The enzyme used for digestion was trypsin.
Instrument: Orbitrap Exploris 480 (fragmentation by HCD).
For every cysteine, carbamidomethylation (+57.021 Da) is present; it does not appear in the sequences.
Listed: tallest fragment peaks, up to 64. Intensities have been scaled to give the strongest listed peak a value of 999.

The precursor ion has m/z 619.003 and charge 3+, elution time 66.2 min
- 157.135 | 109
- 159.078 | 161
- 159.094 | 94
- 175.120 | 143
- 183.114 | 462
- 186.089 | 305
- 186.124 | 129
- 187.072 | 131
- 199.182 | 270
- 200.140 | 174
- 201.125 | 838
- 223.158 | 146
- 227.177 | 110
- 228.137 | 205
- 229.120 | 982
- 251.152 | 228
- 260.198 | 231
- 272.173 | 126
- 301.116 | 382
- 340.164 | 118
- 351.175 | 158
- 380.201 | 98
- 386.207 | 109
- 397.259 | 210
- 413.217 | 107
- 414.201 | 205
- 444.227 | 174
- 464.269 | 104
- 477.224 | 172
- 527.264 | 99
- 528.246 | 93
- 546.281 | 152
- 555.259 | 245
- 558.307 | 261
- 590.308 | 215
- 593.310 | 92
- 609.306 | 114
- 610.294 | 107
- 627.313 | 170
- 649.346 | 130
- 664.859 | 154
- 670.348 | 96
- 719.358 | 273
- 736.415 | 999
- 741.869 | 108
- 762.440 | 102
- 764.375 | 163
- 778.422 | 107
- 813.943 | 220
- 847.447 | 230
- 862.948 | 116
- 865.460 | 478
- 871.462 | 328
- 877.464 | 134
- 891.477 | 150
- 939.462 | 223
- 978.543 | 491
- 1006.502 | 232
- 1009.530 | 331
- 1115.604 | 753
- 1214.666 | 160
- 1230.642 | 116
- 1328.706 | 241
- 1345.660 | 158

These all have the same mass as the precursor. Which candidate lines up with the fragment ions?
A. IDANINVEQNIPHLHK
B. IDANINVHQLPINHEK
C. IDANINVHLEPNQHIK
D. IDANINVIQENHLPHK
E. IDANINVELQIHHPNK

C, i.e. IDANINVHLEPNQHIK.

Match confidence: very high
Marked peaks:
ion	m/z
int DA-CO	159.078
int AN	186.089
int DA	187.072
int NI-CO	200.140
a2	201.125
int HL-CO	223.158
int NI	228.137
b2	229.120
int HL	251.152
y2	260.198
int DAN	301.116
int PNQ	340.164
a4	386.207
y3	397.259
int ANIN	413.217
b4	414.201
int PNQH	477.224
y9²⁺	558.307
int PNQHI	590.308
y11²⁺	664.859
y6	736.415
y13²⁺	778.422
y14²⁺	813.943
y7-H2O	847.447
y15-NH3²⁺	862.948
y7	865.460
y15²⁺	871.462
b8	877.464
y8	978.543
y9	1115.604
y10	1214.666
y11	1328.706